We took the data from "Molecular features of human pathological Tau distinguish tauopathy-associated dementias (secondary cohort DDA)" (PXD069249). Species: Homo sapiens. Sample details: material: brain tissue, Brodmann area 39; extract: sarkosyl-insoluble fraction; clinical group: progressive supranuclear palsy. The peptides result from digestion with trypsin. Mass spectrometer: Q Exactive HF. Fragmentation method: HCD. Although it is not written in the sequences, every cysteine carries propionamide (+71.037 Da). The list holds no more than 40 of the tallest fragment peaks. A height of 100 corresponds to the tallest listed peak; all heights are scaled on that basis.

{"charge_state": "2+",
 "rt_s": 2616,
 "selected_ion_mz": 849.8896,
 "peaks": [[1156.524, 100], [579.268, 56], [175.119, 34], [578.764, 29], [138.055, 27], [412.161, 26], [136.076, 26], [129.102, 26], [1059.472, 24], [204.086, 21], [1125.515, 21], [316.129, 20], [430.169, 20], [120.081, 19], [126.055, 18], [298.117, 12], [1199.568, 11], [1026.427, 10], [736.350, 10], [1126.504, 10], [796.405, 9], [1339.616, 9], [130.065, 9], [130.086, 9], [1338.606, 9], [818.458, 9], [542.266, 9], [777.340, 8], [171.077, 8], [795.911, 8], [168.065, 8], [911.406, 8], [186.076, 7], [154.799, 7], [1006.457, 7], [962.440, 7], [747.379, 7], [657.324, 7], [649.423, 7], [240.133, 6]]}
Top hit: EWNLPPNAPACMER
Match confidence: 90%
Calculated mass: 1697.7654 Da; Intensity explained: 41%; Bonds covered: 6 of 13; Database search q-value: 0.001; From protein: Methylosome protein WDR77 (WDR77, Q9BQA1); Protein positions: 16-29; Taxon: Homo sapiens; Order not fixed by the main ion series: E1-W2, P6-A8, P9-E13
Interpreted peaks:
- 175.119: y1
- 777.340: y6
- 1059.472: y9
- 1156.524: y10
- 578.764: y10 2+
- 316.129: b2
- 430.169: b3
- 298.117: b2-H2O
- 412.161: b3-H2O
- 240.133: internal-APA